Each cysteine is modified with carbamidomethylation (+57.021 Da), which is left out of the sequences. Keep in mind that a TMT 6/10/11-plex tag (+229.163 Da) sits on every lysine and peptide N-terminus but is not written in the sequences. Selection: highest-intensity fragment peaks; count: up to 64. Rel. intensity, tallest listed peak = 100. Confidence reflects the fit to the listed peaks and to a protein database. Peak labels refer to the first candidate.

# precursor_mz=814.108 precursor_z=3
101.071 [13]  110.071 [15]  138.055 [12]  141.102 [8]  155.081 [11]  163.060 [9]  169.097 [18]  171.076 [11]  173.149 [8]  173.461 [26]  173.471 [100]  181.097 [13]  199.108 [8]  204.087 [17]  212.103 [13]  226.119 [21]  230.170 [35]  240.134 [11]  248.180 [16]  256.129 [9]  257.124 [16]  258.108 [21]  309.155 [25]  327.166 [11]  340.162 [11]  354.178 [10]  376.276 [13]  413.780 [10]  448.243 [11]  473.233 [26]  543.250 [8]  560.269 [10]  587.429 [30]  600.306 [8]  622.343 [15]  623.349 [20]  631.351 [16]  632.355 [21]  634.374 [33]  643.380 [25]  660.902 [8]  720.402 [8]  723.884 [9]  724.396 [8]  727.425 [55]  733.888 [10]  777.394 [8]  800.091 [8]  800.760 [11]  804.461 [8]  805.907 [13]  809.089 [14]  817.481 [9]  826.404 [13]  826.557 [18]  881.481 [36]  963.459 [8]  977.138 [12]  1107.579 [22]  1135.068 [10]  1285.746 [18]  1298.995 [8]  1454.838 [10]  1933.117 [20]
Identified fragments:
ion	m/z
b11++	727.425
whole tag	230.170
b9-H2O++	634.374
b1	587.429
y4	473.233
b9++	643.380
PTQ-H2O internal	309.155
APG internal	226.119
y2-NH3	258.108
b4	826.557
b9	1285.746
y2-H2O	257.124
imm(Q)	101.071
PTQ internal	327.166
PAA internal	240.134
y5	560.269
b4++	413.780
APS internal	256.129
b13++	804.461
Candidate: KPAAPSTSSPAPGATTSPTQQ - 90%
Monoisotopic mass: 2439.3011 Da
Bond coverage: 7 of 20
From protein: Uncharacterized protein (CTHT_0001800, G0RZ59)
Protein's organism: Chaetomium thermophilum
Neutral mass: 2439.302 Da

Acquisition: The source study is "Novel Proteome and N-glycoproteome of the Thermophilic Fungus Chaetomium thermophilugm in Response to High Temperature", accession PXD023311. The sample was taken from Thermochaetoides thermophila. The proteins were cleaved with trypsin. Recorded with HCD fragmentation (instrument: Q Exactive Plus).